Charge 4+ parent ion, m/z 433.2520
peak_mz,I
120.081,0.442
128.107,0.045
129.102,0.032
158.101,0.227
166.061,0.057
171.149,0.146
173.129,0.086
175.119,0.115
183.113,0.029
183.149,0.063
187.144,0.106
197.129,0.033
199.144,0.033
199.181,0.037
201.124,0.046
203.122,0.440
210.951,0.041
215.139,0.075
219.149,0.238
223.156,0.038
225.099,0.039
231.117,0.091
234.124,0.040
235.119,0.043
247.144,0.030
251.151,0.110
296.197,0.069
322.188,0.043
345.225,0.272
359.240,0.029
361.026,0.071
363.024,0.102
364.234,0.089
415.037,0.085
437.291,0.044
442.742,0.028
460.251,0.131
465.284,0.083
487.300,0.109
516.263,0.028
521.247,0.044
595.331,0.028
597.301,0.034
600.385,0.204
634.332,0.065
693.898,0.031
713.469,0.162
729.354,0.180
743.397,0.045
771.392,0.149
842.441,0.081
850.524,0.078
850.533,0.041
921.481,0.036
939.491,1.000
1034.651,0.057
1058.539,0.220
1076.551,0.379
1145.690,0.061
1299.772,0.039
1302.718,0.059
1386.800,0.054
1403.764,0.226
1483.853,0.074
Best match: FVPSHQAIHLLQIAR
Confidence: 0.99
Modifications: none; Theoretical neutral mass: 1728.9788 Da; Share of listed intensity explained: 27%; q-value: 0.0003; Stretches of unproven order: F1-V2, H5-Q6, A7-I8, I13-A14
Identified fragments: y1 at 175.119; y3 at 359.240; y4 at 487.300; y5 at 600.385; y6 at 713.469; y7 at 850.524; y9 at 1034.651; y11 at 1299.772; y12 at 1386.800; y12^2 at 693.898; y13 at 1483.853; b2 at 247.144; y10-NH3 at 1145.690; a2 at 219.149; internal AIH at 322.188; internal IHL at 364.234; internal PSHQA at 521.247; internal PSHQAI at 634.332; immonium F at 120.081

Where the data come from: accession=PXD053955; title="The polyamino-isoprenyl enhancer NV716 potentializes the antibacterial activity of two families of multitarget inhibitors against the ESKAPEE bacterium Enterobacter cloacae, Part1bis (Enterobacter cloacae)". Sample species: Enterobacter cloacae. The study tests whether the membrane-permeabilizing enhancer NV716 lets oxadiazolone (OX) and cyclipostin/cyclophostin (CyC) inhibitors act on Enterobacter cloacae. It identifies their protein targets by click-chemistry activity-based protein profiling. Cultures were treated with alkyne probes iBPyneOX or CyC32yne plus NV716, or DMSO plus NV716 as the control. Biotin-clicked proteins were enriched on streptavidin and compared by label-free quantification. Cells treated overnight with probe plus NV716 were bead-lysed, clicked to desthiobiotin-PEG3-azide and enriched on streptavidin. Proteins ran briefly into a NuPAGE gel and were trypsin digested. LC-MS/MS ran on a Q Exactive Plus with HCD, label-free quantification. Protease used: trypsin. Source instrument: Q Exactive Plus. These are deconvoluted peaks, so an ion of higher charge, the precursor included, can appear at its 1+ m/z.